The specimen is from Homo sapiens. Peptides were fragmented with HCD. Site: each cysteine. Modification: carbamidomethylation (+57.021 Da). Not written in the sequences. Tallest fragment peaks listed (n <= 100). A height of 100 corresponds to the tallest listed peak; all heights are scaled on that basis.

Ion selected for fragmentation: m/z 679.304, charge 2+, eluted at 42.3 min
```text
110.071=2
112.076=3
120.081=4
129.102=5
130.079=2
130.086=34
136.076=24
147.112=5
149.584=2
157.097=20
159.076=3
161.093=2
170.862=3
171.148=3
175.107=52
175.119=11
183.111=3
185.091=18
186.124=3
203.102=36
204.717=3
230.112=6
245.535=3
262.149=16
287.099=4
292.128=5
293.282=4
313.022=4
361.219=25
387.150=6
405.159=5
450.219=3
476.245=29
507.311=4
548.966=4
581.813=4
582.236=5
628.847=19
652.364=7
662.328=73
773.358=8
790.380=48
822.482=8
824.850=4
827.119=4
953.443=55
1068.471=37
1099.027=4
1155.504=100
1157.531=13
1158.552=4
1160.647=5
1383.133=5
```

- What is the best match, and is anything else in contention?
  #1 TTSDYQWDVSR (0.99)

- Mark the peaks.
  y1 = 175.119, y2 = 262.149, y3 = 361.219, y4 = 476.245, y5 = 662.328, y6 = 790.380, y7 = 953.443, y8 = 1068.471, y9 = 1155.504, b2 = 203.102, b4 = 405.159, y6-NH3 = 773.358, b2-H2O = 185.091, b4-H2O = 387.150, a2 = 175.107, internal-YQ = 292.128, Imm-Y = 136.076

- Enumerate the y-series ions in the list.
  y1, y2, y3, y4, y5, y6, y7, y8 and y9.

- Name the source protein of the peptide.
  Protein LYRIC (MTDH, Q86UE4), residues 360 to 370.

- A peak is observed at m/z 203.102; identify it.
  For m/z 203.102, the assignment is b2: the first 2 residues (TT), charge 1+.

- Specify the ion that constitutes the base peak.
  For m/z 1155.504, the assignment is y9: the last 9 residues (SDYQWDVSR), charge 1+.